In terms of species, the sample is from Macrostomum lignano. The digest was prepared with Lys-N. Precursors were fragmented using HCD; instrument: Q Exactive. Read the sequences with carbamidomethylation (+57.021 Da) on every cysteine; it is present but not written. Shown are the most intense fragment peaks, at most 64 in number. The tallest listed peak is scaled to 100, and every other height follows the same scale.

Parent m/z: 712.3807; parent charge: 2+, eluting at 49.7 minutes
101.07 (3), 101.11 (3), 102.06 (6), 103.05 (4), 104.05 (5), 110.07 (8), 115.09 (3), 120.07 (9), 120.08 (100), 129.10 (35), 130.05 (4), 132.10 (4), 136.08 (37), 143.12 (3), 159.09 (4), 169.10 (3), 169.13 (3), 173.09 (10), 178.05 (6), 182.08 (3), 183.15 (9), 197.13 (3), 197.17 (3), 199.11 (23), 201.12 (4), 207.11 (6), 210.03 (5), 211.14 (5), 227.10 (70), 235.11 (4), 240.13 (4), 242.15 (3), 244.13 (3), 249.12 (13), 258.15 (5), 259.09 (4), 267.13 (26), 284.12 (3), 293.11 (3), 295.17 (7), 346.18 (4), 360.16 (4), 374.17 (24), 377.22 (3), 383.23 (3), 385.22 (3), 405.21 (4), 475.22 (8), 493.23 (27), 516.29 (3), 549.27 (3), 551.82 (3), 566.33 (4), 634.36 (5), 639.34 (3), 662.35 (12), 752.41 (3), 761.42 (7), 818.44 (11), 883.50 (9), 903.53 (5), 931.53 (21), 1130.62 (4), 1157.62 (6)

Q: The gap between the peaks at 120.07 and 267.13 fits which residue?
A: Observed 147.06, residue mass 147.07, matched to phenylalanine (F).

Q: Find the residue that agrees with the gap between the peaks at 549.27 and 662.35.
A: A difference of 113.08 is observed; it matches leucine or isoleucine (L/I), residue mass 113.08.

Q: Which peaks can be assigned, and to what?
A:
- y(1) +T, 120.07
- y(2) +F, 267.13
- y(4) +PE, 493.23
- b(2) +KE, 258.15
- b(5) +YAG, 549.27
- b(6) +I, 662.35
- b(7) +V, 761.42
- b(8) +G, 818.44
- b(9) +L, 931.53
- b(11) +PE, 1157.62
- y(1)-H2O, 102.06
- y(2)-H2O, 249.12
- b(2)-H2O, 240.13
- b(4)-NH3, 475.22
- a(1), 101.11
- a(6), 634.36
- a(9), 903.53
- int. LP-CO, 183.15
- int. PE-CO, 199.11
- int. YA-CO, 207.11
- int. LP, 211.14
- int. PE, 227.10
- int. YA, 235.11
- int. AGI, 242.15
- int. EY, 293.11
- int. PEF, 374.17
- int. YAGI, 405.21
- F immonium, 120.08
- Y immonium, 136.08

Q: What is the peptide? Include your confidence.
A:
* KEYAGIVGLPEFT (99%)

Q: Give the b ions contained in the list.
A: b2, b5, b6, b7, b8, b9 and b11.